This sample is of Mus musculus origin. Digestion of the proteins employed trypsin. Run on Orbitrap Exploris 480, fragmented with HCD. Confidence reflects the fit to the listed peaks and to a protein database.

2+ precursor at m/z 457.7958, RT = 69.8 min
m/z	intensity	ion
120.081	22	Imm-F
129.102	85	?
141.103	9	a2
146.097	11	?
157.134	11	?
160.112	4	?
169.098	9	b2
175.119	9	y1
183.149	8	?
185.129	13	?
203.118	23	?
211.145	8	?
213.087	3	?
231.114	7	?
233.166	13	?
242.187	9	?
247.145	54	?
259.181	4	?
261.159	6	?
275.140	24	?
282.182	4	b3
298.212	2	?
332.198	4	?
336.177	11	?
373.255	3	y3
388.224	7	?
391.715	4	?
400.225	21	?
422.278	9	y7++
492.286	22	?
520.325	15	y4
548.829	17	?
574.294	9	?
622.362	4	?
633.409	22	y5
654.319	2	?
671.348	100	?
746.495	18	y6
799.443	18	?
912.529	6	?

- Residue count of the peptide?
  Residue count: 8.

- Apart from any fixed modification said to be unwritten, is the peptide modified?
  None to report.

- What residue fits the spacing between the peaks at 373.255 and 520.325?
  With a residue mass of 147.068, phenylalanine (F) matches the gap of 147.070.

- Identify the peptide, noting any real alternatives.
  APLLFVVR, 0.99

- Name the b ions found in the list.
  b2 and b3.

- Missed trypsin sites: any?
  Zero.

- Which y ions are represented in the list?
  y1, y3, y4, y5, y6 and y7.

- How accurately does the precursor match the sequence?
  +2.3 ppm, based on a calculated m/z of 457.7947.